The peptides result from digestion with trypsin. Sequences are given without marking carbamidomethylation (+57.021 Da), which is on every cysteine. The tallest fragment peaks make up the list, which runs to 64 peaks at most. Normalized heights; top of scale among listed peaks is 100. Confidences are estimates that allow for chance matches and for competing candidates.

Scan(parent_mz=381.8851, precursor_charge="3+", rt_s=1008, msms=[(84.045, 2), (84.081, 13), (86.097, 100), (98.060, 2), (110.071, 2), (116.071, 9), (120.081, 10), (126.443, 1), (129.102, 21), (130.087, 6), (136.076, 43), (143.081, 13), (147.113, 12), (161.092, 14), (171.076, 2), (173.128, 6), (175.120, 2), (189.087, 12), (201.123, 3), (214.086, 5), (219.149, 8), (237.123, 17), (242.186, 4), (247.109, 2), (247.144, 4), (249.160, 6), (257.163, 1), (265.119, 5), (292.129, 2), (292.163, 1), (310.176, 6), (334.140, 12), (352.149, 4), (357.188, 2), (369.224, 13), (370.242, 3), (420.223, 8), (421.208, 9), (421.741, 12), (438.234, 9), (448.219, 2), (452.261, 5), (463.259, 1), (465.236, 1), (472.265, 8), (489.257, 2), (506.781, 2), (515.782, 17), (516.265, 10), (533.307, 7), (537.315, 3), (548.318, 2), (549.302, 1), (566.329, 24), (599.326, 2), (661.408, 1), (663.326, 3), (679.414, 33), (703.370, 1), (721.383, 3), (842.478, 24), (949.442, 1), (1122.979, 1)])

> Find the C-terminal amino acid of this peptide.
It is lysine (K).

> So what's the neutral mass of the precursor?
First m/z − 1.00728, then × 3: 1142.633 Da.

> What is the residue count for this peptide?
The peptide is 9 residues long.

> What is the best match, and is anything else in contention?
1. LSTYLKQYK	near certain

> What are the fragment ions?
ion	m/z
imm Q-NH3	84.045
imm K-NH3	84.081
imm L/I	86.097
y1-H2O+	129.102
y1-NH3+	130.087
imm Y	136.076
y1+	147.113
internal ST-CO	161.092
internal ST-H2O	171.076
a2+	173.128
internal ST	189.087
b2+	201.123
internal TY-CO	237.123
internal LK	242.186
internal TY-H2O	247.109
internal KQ	257.163
internal TY	265.119
internal QY	292.129
y2-H2O+	292.163
y2+	310.176
internal STY-H2O	334.140
internal STY	352.149
internal LKQ	370.242
y3-H2O+	420.223
y3-NH3+	421.208
y6++	421.741
y3+	438.234
y7-H2O++	463.259
b4+	465.236
y7++	472.265
y8-H2O++	506.781
y8++	515.782
internal YLKQ	533.307
y4-H2O+	548.318
y4-NH3+	549.302
y4+	566.329
y5+	679.414
y6+	842.478

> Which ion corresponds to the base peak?
m/z 86.097 is identified as imm L/I, representing the immonium ion of leucine or isoleucine.

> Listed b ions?
b2 and b4.

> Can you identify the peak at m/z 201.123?
m/z 201.123 is identified as b2+, representing the first 2 residues (LS), charge 1+.

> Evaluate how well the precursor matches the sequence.
We calculate m/z 381.8851, so the error is -0.1 ppm.